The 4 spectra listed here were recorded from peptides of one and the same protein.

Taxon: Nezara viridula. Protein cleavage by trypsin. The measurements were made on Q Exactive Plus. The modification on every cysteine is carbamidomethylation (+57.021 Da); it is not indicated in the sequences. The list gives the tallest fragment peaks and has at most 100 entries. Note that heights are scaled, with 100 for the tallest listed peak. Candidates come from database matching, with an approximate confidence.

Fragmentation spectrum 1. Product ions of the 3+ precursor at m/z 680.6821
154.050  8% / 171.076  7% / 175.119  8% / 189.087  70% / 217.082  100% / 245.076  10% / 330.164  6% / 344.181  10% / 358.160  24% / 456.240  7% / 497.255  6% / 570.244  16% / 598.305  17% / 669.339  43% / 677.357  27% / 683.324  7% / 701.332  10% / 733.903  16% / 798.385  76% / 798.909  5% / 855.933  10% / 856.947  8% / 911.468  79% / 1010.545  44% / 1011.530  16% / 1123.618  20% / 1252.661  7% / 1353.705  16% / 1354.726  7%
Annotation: y1 (175.119), a2 (189.087), b2 (217.082), int. DE (245.076), b3 (330.164), int. ELT (344.181), int. EID (358.160), y8^2+ (456.240), y4 (497.255), y5 (598.305), y6 (669.339), y12^2+ (677.357), y13^2+ (733.903), y7 (798.385), y15^2+ (855.933), y8 (911.468), y9 (1010.545), y10 (1123.618), y11 (1252.661), y12 (1353.705)
Assignment: SEIDELTELVLEATNHAR (very high, 99%)

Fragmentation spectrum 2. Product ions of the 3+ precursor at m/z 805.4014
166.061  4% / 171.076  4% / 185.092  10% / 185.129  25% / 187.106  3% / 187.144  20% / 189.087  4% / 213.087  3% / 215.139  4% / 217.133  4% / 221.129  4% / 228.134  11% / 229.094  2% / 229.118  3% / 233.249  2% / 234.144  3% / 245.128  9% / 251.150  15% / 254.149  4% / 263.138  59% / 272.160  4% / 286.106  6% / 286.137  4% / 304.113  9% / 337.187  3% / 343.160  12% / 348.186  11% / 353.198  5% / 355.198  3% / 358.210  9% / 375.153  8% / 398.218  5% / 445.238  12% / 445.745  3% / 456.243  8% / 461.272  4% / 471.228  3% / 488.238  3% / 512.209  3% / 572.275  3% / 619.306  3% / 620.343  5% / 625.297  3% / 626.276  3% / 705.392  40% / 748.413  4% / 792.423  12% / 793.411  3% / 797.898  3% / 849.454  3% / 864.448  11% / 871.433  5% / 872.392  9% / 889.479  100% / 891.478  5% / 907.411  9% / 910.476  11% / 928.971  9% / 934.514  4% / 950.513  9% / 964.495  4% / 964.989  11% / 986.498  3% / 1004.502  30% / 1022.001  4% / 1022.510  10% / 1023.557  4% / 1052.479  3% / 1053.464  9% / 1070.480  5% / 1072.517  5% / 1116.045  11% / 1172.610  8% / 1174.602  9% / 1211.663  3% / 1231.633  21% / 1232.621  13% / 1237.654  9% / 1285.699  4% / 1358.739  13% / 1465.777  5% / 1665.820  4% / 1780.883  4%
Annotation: int. PS (185.092), a2 (187.144), int. DP (213.087), b2 (215.139), int. PF-CO (217.133), int. IN (228.134), int. NN (229.094), int. LD (229.118), y2 (234.144), int. PF (245.128), int. GLD (286.137), int. GGLD (343.160), y3 (348.186), y6^2+ (353.198), int. PFL (358.210), y8^2+ (445.238), y4 (461.272), b5 (572.275), b6-H2O (625.297), b6-NH3 (626.276), y6 (705.392), y7 (792.423), y8 (889.479), b8 (907.411), y18^2+ (986.498), y9 (1004.502), b9-H2O (1052.479), b9-NH3 (1053.464), b9 (1070.480), y11 (1174.602), y12 (1231.633)
Assignment: TINNEATYYLGGLDPSPFLNSK (very high, 99%)

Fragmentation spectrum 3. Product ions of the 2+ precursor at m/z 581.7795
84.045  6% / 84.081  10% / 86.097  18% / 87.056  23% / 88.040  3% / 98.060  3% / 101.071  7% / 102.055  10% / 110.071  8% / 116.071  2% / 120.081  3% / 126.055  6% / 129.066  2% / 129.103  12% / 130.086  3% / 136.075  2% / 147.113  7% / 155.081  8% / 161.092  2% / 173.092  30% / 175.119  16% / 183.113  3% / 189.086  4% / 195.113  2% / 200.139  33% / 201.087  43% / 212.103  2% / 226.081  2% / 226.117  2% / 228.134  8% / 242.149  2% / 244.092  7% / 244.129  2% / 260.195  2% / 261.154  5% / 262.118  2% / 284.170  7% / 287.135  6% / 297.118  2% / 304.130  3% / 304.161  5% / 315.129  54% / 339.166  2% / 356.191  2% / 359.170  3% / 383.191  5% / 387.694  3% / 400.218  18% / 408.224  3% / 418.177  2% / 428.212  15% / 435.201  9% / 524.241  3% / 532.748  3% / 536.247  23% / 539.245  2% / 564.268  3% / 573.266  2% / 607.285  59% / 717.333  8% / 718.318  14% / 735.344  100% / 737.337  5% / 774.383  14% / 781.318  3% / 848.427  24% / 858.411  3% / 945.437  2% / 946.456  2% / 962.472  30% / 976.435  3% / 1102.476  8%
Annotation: immonium E-H2O (84.045), immonium L/I (86.097), immonium N (87.056), immonium Q (101.071), immonium E (102.055), a2 (173.092), y1 (175.119), int. NI-CO (200.139), b2 (201.087), int. EN-H2O (226.081), int. NI (228.134), int. IQ (242.149), int. EN (244.092), a3 (287.135), b3-H2O (297.118), int. ATM (304.130), y2 (304.161), b3 (315.129), int. NIQ (356.191), y6-H2O^2+ (359.170), a4 (400.218), y3-NH3 (418.177), b4 (428.212), y3 (435.201), y4 (536.247), b5-NH3 (539.245), parent-NH3^2+ (573.266), y5 (607.285), y6-H2O (717.333), y6-NH3 (718.318), y6 (735.344), y7 (848.427), y8-NH3 (945.437), y8 (962.472)
Assignment: AENIQATMER (very high, 99%)

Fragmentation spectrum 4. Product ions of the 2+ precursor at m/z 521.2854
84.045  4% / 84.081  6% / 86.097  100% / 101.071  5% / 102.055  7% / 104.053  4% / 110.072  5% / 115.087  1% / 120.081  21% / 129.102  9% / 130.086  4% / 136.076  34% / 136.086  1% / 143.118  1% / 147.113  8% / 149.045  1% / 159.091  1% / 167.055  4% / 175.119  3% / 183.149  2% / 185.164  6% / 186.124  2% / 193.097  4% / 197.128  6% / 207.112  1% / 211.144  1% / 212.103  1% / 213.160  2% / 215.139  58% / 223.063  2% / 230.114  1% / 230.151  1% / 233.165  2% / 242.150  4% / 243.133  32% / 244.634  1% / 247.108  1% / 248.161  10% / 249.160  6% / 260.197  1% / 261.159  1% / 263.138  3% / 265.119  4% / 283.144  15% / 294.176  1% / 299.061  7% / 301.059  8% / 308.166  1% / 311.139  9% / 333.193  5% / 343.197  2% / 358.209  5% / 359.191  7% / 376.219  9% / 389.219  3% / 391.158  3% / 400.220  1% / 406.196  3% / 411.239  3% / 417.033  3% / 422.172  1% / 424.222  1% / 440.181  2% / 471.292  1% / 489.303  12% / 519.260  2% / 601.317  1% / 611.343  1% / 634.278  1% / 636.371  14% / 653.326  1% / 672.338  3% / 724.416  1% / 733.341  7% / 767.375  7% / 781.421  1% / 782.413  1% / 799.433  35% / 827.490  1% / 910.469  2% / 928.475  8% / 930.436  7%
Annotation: immonium E-H2O (84.045), immonium K-NH3 (84.081), immonium L/I (86.097), immonium Q (101.071), immonium E (102.055), immonium F (120.081), y1-H2O (129.102), y1-NH3 (130.086), immonium Y (136.076), y1 (147.113), int. QT-H2O (212.103), a2 (215.139), int. QT (230.114), y2-H2O (230.151), int. FI-CO (233.165), int. IQ (242.150), b2 (243.133), y2 (248.161), int. FI (261.159), int. YF-CO (283.144), int. YF (311.139), int. IQT (343.197), y3-H2O (358.209), y3-NH3 (359.191), y3 (376.219), int. FIQ (389.219), y6^2+ (400.220), b3 (406.196), int. EYF-H2O (422.172), int. YFI (424.222), int. EYF (440.181), y4-H2O (471.292), y4 (489.303), y5 (636.371), y6-H2O (781.421), y6-NH3 (782.413), y6 (799.433), y7-H2O (910.469), y7 (928.475)
Assignment: LEYFIQTK (very high, 99%)

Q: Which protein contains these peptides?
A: Laminin subunit alpha (NEZAVI_LOCUS2891, A0A9P0GY12).